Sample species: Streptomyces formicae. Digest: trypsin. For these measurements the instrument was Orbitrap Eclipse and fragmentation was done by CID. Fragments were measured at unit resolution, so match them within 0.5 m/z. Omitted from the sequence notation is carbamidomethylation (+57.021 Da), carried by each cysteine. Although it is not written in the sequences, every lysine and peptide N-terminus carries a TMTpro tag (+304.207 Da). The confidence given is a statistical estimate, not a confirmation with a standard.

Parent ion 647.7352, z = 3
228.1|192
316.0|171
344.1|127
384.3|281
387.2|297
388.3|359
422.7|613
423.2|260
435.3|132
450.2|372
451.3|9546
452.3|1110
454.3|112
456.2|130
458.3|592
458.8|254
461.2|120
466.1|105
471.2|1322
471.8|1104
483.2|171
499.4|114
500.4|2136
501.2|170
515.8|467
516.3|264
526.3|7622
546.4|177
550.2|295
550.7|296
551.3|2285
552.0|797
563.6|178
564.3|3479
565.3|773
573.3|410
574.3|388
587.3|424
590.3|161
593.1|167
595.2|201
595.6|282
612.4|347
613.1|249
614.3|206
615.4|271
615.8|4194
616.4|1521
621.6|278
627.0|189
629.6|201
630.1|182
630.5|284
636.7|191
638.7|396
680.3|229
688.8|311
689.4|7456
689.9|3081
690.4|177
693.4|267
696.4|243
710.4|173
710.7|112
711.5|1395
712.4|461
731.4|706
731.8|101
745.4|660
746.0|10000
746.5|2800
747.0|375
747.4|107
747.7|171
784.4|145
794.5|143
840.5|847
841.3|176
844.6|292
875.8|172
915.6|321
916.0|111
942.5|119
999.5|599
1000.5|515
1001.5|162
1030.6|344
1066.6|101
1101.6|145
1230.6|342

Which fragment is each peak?
451.3 y1, 564.3 y2, 711.5 y3, 840.5 y4, 731.4 b4, 844.6 b5, 915.6 b6, 458.3 b6 2+, 1030.6 b7, 515.8 b7 2+, 1101.6 b8, 551.3 b8 2+, 1230.6 b9, 615.8 b9 2+, 689.4 b10 2+, 746.0 b11 2+, 680.3 b10-H2O 2+, 452.3 y1 M+1, 565.3 y2 M+1, 712.4 y3 M+1, 841.3 y4 M+1

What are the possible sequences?
VTLILADAEFLK
Probability: 99%

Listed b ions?
b4, b5, b6, b7, b8, b9, b10 and b11.

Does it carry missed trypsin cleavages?
No missed cleavages.

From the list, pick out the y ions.
y1, y2, y3 and y4.

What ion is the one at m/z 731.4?
m/z 731.4 is assigned as b4, that is, the first 4 residues (VTLI), charge 1+.